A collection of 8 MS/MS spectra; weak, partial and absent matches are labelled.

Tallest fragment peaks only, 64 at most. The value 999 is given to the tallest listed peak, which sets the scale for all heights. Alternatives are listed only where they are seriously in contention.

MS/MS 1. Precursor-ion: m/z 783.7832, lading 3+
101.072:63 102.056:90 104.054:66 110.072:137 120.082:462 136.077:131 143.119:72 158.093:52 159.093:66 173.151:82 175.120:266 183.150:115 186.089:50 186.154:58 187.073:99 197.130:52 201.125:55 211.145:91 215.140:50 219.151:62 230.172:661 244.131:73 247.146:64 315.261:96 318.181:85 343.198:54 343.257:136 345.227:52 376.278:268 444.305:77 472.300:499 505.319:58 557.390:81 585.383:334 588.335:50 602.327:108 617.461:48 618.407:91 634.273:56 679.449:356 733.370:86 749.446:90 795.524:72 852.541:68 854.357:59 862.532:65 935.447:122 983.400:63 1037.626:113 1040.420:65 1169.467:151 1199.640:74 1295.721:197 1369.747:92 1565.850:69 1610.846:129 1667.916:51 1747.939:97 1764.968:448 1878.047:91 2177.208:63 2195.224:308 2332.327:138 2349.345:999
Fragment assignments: 101.072 Imm-Q | 102.056 Imm-E | 120.082 Imm-F | 136.077 Imm-Y | 158.093 y1-NH3 | 175.120 y1 | 230.172 intact tag | 315.261 a1 | 343.257 b1 | 444.305 a2 | 472.300 b2 | 557.390 a3 | 585.383 b3 | 679.449 y3 | 795.524 b5 | 852.541 b6 | 1037.626 b8 | 1199.640 y7 | 1369.747 y9 | 1667.916 y12 | 1747.939 y13-NH3 | 1764.968 y13 | 1878.047 y14 | 2349.345 precursor
Suggested sequence: (+229.16)-LEIPLGQGINQYDFK(+229.16)R
Chance of being right: 99%

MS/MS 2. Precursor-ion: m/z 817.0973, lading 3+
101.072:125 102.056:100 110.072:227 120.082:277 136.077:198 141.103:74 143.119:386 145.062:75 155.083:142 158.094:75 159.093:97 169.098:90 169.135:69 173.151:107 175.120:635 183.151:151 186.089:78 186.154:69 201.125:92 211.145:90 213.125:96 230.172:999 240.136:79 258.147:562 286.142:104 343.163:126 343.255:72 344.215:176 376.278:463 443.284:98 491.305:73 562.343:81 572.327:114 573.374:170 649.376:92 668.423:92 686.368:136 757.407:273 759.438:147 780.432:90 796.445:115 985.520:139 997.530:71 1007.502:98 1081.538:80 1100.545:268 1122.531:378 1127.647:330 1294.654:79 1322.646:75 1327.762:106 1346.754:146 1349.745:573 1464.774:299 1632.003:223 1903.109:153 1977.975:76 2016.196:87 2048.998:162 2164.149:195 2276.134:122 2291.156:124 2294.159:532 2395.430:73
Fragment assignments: 102.056 Imm-E | 158.094 y1-NH3 | 175.120 y1 | 230.172 intact tag | 343.163 internal-VEN | 344.215 b1 | 443.284 b2 | 572.327 b3 | 573.374 y5 | 686.368 b4 | 757.407 b5 | 759.438 y7 | 985.520 b7 | 1122.531 b8 | 1127.647 y11 | 1294.654 a10 | 1322.646 b10 | 1327.762 y13 | 1464.774 y14 | 1977.975 b17 | 2048.998 b18
Suggested sequence: (+229.16)-NVENALDDVTPGTLGETALIR with a sodium ion in place of a proton (+21.982 Da); the site is not settled
Chance of being right: 90%

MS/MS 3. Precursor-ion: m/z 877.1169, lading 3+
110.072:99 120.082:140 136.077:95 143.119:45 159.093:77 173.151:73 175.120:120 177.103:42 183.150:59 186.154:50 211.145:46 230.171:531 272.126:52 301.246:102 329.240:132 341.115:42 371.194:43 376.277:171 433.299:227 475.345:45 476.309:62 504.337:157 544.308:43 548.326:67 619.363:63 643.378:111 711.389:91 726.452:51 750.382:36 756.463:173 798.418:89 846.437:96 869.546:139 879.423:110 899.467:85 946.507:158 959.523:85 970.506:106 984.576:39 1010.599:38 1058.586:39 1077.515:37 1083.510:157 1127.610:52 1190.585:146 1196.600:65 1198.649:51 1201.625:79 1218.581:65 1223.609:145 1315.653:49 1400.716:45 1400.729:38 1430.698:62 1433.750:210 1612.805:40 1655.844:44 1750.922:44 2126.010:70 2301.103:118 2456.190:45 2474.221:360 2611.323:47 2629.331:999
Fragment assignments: none
Suggested sequence: no confident match

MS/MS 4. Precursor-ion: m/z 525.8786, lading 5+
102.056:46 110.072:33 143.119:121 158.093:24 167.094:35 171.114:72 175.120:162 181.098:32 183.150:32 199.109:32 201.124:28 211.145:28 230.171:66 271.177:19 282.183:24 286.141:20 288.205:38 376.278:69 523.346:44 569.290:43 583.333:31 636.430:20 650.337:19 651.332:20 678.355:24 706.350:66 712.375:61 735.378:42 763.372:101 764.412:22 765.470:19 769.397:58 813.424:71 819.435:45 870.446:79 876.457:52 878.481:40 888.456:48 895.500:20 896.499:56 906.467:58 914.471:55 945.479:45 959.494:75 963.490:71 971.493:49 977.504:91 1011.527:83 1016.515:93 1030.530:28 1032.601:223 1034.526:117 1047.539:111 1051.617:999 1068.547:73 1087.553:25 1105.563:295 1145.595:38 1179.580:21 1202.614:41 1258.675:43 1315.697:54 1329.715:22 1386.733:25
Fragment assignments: none
Suggested sequence: no reliable match

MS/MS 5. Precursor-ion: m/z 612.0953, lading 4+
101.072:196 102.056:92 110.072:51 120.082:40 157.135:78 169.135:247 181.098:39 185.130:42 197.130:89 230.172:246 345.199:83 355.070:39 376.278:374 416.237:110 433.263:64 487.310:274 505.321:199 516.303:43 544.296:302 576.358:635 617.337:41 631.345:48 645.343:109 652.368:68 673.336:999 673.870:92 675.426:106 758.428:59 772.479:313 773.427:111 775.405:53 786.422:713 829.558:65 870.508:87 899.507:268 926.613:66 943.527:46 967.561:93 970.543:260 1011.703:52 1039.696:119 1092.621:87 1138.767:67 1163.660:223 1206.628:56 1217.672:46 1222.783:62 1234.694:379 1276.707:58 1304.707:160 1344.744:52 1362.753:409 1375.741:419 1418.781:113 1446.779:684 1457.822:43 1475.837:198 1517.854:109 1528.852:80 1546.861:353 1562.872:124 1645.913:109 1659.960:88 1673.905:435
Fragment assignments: none
Suggested sequence: none found

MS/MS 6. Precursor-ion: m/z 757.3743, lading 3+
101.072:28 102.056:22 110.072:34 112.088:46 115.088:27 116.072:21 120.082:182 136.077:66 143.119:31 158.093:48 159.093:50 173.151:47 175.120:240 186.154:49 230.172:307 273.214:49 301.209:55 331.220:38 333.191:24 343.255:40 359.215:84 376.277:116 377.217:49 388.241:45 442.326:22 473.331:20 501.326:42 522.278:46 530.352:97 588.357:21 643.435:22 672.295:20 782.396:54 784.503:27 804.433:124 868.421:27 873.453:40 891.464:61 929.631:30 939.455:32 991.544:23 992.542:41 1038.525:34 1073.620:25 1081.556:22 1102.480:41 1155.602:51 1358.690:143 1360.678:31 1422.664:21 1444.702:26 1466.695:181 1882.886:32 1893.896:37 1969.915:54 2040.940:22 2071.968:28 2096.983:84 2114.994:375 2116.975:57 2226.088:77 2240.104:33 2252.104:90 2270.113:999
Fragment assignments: none
Suggested sequence: no peptide assigned

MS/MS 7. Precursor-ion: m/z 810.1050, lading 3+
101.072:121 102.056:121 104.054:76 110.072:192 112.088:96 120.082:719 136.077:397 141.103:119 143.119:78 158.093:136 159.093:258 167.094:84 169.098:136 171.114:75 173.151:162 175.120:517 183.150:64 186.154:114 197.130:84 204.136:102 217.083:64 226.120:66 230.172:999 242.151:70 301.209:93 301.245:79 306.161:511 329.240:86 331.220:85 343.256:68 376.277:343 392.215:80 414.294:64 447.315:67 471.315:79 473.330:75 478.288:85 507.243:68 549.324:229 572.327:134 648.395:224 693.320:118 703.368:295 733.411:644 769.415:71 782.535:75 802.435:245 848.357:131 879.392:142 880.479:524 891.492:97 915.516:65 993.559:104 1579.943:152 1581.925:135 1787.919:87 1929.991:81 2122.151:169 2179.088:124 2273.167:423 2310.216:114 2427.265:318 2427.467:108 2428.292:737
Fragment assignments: 104.054 Imm-M | 112.088 Imm-R-NH3 | 120.082 Imm-F | 158.093 y1-NH3 | 159.093 Imm-W | 175.120 y1 | 230.172 intact tag | 242.151 internal-GLA | 306.161 y2 | 331.220 b1 | 478.288 b2 | 549.324 b3 | 648.395 b4 | 703.368 y10-H2O 2+ | 848.357 y7 | 891.492 b6 | 1579.943 b10 | 2122.151 b15
Suggested sequence: (+229.16)-TFAVWGLAFK(+229.16)PNTDDMR at M+1
Chance of being right: 99%

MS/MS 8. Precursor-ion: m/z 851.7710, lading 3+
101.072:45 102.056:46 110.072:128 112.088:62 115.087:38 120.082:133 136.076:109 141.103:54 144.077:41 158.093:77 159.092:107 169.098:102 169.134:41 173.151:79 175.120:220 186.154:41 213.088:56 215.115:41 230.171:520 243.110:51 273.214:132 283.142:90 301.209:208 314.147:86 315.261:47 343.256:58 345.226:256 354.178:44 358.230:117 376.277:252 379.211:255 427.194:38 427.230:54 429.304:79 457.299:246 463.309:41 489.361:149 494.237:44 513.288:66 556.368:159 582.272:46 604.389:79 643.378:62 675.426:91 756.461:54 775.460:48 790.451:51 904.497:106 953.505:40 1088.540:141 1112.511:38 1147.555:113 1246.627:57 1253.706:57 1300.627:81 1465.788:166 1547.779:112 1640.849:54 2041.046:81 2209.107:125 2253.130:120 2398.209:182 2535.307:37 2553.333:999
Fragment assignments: 159.092 Imm-W | 230.171 intact tag | 376.277 y1 | 427.194 b6-H2O | 489.361 y2 | 604.389 y3 | 675.426 y4 | 790.451 y5 | 904.497 y6 | 953.505 y17-NH3 2+
Suggested sequence: SGGSGVWGPVPMPANAALNDADLK(+229.16)
Chance of being right: 90%

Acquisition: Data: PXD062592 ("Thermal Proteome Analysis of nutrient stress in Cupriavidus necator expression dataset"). The material is from Cupriavidus necator H16. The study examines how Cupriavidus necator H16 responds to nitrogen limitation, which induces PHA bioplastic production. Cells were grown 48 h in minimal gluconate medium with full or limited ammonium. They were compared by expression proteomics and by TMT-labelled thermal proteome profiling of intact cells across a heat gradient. Protease: trypsin. Measured on Q Exactive. Fragment peaks have been charge-reduced to 1+ wherever their charge could be determined.